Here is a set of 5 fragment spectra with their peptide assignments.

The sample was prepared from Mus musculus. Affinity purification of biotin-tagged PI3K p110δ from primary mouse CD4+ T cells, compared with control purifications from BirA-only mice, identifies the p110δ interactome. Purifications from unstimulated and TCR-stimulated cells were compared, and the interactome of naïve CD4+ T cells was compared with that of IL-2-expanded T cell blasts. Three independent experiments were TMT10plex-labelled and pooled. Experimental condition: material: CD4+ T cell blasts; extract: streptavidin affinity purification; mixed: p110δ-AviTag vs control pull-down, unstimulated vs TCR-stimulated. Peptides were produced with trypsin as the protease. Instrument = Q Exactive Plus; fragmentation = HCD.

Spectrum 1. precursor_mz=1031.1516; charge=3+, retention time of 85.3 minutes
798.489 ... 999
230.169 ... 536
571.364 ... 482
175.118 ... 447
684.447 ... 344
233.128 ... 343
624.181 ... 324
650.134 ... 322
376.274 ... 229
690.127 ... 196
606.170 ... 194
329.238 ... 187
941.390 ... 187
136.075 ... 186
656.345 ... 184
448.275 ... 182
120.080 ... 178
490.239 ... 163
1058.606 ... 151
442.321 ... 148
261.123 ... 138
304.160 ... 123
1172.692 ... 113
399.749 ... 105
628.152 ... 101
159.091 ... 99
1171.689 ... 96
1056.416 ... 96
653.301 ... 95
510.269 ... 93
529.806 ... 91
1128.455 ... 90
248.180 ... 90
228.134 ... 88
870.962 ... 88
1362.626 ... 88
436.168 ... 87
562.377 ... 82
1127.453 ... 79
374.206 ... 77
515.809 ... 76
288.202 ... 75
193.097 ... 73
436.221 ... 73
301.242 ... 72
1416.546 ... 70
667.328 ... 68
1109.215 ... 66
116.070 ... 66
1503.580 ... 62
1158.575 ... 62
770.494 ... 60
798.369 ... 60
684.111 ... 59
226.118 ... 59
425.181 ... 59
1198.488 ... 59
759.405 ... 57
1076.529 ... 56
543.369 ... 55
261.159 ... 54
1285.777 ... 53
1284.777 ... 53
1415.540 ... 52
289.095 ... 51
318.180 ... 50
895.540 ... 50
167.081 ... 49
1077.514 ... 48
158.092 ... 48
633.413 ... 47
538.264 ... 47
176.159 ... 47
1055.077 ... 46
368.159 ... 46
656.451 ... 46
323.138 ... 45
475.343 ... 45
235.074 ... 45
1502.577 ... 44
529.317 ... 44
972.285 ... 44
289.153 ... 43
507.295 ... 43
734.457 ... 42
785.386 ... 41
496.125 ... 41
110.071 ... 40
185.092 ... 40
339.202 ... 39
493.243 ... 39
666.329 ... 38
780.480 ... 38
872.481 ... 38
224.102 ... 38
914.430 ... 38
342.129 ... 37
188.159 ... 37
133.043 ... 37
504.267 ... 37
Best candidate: [TMT6plex]-VIEINPYLLGTM[Oxidation]SGC[Carbamidomethyl]AADC[Carbamidomethyl]QYWER (99%)
Elemental formula: C132[13C]4H208N33[15N]O42S3
Monoisotopic mass: 3090.4452 Da
Mass error: -4.0 ppm
Matched intensity: 51%
Species: Mus musculus
Explained peaks:
- Imm-C(cam), 133.043
- Imm-Y, 136.075
- y1-NH3, 158.092
- Imm-W, 159.091
- y1, 175.118
- tag ion, 230.169
- internal GC[Carbamidomethyl]A, 289.095
- a1, 301.242
- y2, 304.160
- b1, 329.238
- internal PYL, 374.206
- b2, 442.321
- y3, 490.239
- a3, 543.369
- b3, 571.364
- y4, 653.301
- a4, 656.451
- b4, 684.447
- a5, 770.494
- b5-H2O, 780.480
- b5, 798.489
- b6, 895.540
- y6, 941.390
- y7, 1056.416
- b7, 1058.606
- y8, 1127.453
- y8 iso1, 1128.455
- b8, 1171.689
- b8 iso1, 1172.692
- y9, 1198.488
- b9, 1284.777
- b9 iso1, 1285.777
- y11, 1415.540
- y11 iso1, 1416.546
- y12, 1502.577
- y12 iso1, 1503.580

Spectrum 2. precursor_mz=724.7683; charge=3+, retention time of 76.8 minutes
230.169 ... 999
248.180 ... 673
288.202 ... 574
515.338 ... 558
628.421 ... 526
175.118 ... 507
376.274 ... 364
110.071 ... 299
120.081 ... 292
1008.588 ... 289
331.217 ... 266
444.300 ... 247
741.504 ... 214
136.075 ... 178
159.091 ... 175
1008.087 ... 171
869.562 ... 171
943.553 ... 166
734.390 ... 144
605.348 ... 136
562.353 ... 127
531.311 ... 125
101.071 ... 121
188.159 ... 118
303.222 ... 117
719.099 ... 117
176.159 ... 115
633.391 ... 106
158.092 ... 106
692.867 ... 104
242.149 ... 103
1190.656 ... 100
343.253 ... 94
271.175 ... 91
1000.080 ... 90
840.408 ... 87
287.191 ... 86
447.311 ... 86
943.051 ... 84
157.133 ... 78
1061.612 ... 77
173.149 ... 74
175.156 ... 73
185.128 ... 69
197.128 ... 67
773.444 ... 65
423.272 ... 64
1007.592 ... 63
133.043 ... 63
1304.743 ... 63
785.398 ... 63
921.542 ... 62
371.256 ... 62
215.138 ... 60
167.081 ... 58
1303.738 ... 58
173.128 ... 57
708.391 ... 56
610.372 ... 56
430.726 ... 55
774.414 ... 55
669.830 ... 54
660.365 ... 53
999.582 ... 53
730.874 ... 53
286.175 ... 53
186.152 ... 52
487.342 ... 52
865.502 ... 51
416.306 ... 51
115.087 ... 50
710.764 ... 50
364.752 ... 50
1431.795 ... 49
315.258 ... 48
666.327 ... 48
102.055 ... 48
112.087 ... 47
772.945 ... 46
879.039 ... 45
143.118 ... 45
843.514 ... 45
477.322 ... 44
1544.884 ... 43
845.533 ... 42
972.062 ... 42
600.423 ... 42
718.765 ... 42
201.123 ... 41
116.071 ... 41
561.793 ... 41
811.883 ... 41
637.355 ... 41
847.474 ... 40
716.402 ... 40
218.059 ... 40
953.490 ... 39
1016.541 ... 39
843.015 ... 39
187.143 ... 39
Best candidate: [TMT6plex]-TLAILQIESEK[TMT6plex]AELR (99%)
Elemental formula: C91[13C]8H172N22[15N]2O29
Monoisotopic mass: 2171.2931 Da
Mass error: -4.6 ppm
Matched intensity: 50%
Species: Mus musculus
Explained peaks:
- Imm-Q, 101.071
- Imm-E, 102.055
- Imm-R-NH3, 112.087
- y1-NH3, 158.092
- y1, 175.118
- tag ion, 230.169
- y2-NH3, 271.175
- y2, 288.202
- a1, 303.222
- b1, 331.217
- a2, 416.306
- y5^2, 423.272
- b2, 444.300
- a3, 487.342
- b3, 515.338
- y7^2, 531.311
- a4, 600.423
- b4, 628.421
- y10^2, 716.402
- prec-H2O^3, 718.765
- prec-NH3^3, 719.099
- b5, 741.504
- y11^2, 772.945
- y11^2 iso1, 773.444
- b11^2, 843.015
- b11^2 iso1, 843.514
- y5, 845.533
- b6, 869.562
- y14^2, 921.542
- b13^2, 943.051
- b13^2 iso1, 943.553
- y7, 1061.612
- y8, 1190.656
- y9, 1303.738
- y9 iso1, 1304.743
- y10, 1431.795
- y11, 1544.884

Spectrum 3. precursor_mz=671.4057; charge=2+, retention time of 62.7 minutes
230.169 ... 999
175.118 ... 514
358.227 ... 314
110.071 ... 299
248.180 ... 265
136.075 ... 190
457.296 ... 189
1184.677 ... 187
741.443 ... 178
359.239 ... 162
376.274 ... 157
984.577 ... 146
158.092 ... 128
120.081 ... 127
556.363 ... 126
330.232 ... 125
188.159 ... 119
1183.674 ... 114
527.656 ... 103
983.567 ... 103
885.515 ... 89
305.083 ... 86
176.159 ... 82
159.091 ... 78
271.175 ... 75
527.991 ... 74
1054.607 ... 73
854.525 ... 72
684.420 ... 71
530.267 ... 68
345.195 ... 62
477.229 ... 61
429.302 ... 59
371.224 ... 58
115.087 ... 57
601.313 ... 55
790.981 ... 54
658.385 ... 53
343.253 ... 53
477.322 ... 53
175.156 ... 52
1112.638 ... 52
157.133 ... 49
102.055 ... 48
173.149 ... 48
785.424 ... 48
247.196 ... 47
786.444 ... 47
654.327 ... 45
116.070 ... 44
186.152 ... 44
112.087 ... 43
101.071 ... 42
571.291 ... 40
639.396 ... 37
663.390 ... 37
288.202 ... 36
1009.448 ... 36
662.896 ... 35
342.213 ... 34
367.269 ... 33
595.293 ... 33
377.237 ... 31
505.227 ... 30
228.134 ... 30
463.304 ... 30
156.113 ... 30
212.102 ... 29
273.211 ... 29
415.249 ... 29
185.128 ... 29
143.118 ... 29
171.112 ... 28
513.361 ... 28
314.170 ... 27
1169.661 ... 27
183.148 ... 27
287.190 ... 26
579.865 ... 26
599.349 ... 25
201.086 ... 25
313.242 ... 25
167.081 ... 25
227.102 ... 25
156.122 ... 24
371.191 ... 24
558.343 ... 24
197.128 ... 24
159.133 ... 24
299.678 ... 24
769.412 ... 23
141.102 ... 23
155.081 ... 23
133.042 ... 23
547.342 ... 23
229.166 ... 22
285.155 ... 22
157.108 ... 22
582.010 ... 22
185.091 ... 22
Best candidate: [TMT6plex]-QVVQGLEALR (99%)
Elemental formula: C56[13C]4H105N16[15N]O17
Monoisotopic mass: 1340.7979 Da
Mass error: -0.8 ppm
Matched intensity: 50%
Species: Mus musculus
Explained peaks:
- Imm-Q, 101.071
- Imm-E, 102.055
- Imm-R-NH3, 112.087
- y1-H2O, 157.108
- y1-NH3, 158.092
- y1, 175.118
- tag ion, 230.169
- y2-NH3, 271.175
- internal VQG, 285.155
- y2, 288.202
- internal LEA, 314.170
- a1, 330.232
- y3-NH3, 342.213
- b1, 358.227
- y3, 359.239
- internal GLEA, 371.191
- a2, 429.302
- b2, 457.296
- b3, 556.363
- y6, 658.385
- prec-NH3^2, 662.896
- b4, 684.420
- b5, 741.443
- y7-NH3, 769.412
- y7, 786.444
- b6, 854.525
- y8, 885.515
- b7, 983.567
- y9, 984.577
- b8, 1054.607

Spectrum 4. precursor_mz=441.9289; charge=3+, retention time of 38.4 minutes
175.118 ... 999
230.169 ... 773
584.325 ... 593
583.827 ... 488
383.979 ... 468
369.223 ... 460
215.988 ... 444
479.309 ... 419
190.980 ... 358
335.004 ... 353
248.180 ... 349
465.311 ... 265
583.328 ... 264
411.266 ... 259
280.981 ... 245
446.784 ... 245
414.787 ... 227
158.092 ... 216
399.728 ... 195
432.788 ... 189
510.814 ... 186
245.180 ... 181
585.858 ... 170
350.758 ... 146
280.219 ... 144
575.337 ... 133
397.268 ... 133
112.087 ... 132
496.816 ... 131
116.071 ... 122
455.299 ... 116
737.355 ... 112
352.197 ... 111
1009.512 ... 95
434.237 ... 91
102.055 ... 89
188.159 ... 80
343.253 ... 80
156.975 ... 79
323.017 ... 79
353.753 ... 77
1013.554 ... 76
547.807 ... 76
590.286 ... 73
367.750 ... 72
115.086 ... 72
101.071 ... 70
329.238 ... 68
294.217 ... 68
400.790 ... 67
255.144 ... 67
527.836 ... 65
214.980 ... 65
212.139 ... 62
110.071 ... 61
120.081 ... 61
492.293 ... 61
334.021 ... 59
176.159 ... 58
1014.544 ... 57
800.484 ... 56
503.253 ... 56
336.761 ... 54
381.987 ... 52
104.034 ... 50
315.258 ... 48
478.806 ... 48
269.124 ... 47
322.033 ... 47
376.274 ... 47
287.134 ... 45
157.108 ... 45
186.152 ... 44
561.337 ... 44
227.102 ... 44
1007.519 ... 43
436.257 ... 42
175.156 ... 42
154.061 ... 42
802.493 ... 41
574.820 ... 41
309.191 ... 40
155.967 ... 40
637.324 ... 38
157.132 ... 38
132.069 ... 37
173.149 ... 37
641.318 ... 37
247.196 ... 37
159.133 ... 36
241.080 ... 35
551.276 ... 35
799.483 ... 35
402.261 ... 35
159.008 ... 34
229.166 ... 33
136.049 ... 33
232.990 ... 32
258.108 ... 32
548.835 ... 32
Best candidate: [TMT6plex]-K[TMT6plex]FSAQER (99%)
Elemental formula: C53[13C]8H100N14[15N]2O16
Monoisotopic mass: 1322.7712 Da
Mass error: -4.8 ppm
Matched intensity: 28%
Species: Mus musculus
Explained peaks:
- Imm-Q, 101.071
- Imm-E, 102.055
- Imm-R-NH3, 112.087
- Imm-F, 120.081
- y1-H2O, 157.108
- y1-NH3, 158.092
- y1, 175.118
- tag ion, 230.169
- y2-NH3, 287.134
- b1^2, 294.217
- b2^2, 367.750
- b3-H2O^2, 402.261
- b3^2, 411.266
- prec-NH3^3, 436.257
- b4^2, 446.784
- y4, 503.253
- b5^2, 510.814
- b6^2, 575.337
- y5, 590.286
- y6, 737.355

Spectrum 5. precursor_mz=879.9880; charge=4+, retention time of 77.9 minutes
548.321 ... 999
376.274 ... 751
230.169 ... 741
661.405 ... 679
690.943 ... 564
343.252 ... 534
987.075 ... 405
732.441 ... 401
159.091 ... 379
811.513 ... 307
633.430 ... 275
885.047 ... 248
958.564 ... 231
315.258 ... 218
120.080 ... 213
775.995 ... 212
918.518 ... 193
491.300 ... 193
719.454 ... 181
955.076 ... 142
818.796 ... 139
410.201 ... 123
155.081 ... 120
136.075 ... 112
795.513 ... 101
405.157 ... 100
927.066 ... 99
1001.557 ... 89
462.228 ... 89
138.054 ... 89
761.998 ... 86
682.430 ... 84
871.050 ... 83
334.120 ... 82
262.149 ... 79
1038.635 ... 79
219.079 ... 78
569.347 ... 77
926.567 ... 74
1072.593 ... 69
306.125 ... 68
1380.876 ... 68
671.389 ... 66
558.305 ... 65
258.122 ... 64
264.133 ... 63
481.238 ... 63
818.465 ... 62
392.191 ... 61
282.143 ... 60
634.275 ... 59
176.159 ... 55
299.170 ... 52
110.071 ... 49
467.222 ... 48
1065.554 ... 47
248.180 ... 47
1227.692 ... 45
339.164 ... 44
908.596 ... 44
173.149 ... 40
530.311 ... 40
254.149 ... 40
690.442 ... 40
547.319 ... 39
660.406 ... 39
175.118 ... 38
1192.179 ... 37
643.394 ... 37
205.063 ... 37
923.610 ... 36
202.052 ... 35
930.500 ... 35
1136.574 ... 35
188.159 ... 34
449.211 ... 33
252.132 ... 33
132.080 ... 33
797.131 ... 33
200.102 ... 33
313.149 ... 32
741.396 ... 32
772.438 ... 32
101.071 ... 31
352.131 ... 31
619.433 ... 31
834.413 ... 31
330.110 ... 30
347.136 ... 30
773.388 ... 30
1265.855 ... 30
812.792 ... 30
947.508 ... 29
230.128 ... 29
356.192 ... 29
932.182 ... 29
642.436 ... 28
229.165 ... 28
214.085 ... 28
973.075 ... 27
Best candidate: [TMT6plex]-LPELLLK[TMT6plex]NGIAFM[Oxidation]GPPSQAM[Oxidation]WALGDK[TMT6plex] (99%)
Elemental formula: C153[13C]12H265N34[15N]3O42S2
Monoisotopic mass: 3515.9493 Da
Mass error: -7.5 ppm
Matched intensity: 61%
Species: Mus musculus
Explained peaks:
- Imm-Q, 101.071
- Imm-F, 120.080
- internal GP, 155.081
- Imm-W, 159.091
- internal QA, 200.102
- internal M[Oxidation]G, 205.063
- internal AM[Oxidation], 219.079
- internal WA-CO, 230.128
- tag ion, 230.169
- internal GPP, 252.132
- internal WA, 258.122
- internal PPS-H2O, 264.133
- internal PPS, 282.143
- internal M[Oxidation]W-CO, 306.125
- internal PSQ, 313.149
- a1, 315.258
- internal M[Oxidation]W, 334.120
- internal GPPS, 339.164
- b1, 343.252
- internal QAM[Oxidation], 347.136
- internal FM[Oxidation]G, 352.131
- internal NGIA, 356.192
- y1, 376.274
- internal AM[Oxidation]W, 405.157
- internal PPSQ, 410.201
- internal PPSQA, 481.238
- y2, 491.300
- y3-H2O, 530.311
- y3, 548.321
- b3, 569.347
- b7^2, 633.430
- y4-H2O, 643.394
- y4, 661.405
- b4, 682.430
- y5, 732.441
- b5, 795.513
- b6, 908.596
- y6, 918.518
- internal PELLLK[TMT6plex], 923.610
- y7-CH4SO, 1001.557
- y7, 1065.554
- y8-CH4SO, 1072.593
- b7, 1265.855